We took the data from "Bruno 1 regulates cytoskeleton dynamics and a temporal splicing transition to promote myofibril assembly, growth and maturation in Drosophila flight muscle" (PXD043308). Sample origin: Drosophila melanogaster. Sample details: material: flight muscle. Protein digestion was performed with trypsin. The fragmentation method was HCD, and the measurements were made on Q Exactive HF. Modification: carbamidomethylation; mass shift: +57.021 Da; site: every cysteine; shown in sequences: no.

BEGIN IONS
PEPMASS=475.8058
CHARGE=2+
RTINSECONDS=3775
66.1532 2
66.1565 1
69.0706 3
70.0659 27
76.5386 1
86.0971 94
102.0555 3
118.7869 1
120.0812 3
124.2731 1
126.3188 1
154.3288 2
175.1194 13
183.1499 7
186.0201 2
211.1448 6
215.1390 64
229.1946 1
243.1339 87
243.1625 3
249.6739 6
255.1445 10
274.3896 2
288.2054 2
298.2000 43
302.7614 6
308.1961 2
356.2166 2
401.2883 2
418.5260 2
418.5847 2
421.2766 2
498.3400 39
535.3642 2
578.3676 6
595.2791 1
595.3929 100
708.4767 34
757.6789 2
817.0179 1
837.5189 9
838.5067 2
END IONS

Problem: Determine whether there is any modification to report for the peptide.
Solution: No, nothing to report.

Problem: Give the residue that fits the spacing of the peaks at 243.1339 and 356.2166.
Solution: The spacing comes out at 113.0827. That corresponds to leucine or isoleucine (L/I), residue mass 113.0841.

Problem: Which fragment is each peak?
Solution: 175.12 = y1 +R, 288.21 = y2 +L, 401.29 = y3 +L, 498.34 = y4 +P, 249.67 = y4²⁺, 595.39 = y5 +P, 298.20 = y5²⁺, 708.48 = y6 +L, 837.52 = y7 +E, 243.13 = b2 +IE, 356.22 = b3 +L, 578.37 = y5-NH3, 215.14 = a2, 183.15 = int LP-CO, 211.14 = int LP, 308.20 = int LPP, 70.07 = imm P, 86.10 = imm L/I, 102.06 = imm E

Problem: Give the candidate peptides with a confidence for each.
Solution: IELPPLLR (99%)